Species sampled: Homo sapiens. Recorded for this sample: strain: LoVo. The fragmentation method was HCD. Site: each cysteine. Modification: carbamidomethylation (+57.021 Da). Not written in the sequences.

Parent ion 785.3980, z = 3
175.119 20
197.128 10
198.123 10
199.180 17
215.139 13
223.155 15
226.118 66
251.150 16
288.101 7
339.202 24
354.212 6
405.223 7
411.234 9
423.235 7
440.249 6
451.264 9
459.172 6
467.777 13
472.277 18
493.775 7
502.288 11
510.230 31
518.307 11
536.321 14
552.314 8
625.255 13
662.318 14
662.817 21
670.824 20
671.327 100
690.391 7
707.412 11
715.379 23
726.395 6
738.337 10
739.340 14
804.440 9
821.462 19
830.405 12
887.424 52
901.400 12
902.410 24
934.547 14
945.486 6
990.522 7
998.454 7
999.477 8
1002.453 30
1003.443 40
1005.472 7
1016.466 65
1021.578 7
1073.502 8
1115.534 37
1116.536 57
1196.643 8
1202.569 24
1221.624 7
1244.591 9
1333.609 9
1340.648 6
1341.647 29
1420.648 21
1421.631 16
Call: HIATIK(carb)NISMSVEGDYTYLR
How sure: secure, 99%
Other contenders: none close
Molecular formula: C103H164N28O33S
Calculated mass: 2353.1736 Da
Backbone bonds with an ion: 16 of 19
Fragment matches:
175.119 20 y1
197.128 10 int(TI-18)
198.123 10 none
199.180 17 none
215.139 13 int(TI)
223.155 15 a2
226.118 66 none
251.150 16 b2
288.101 7 none
339.202 24 none
354.212 6 b6(2+)
405.223 7 b4-18
411.234 9 b7(2+)
423.235 7 b4
440.249 6 none
451.264 9 y3
459.172 6 none
467.777 13 b8(2+)
472.277 18 none
493.775 7 none
502.288 11 b9-18(2+)
510.230 31 none
518.307 11 b5-18
536.321 14 b5
552.314 8 y4
625.255 13 none
662.318 14 none
662.817 21 none
670.824 20 none
671.327 100 none
690.391 7 b6-17
707.412 11 b6
715.379 23 y5
726.395 6 none
738.337 10 none
739.340 14 none
804.440 9 b7-17
821.462 19 b7
830.405 12 y6
887.424 52 y7
901.400 12 none
902.410 24 none
934.547 14 b8
945.486 6 none
990.522 7 none
998.454 7 y8-18
999.477 8 none
1002.453 30 none
1003.443 40 none
1005.472 7 none
1016.466 65 y8
1021.578 7 b9
1073.502 8 none
1115.534 37 y9
1116.536 57 none
1196.643 8 none
1202.569 24 y10
1221.624 7 none
1244.591 9 none
1333.609 9 y11
1340.648 6 none
1341.647 29 none
1420.648 21 y12
1421.631 16 none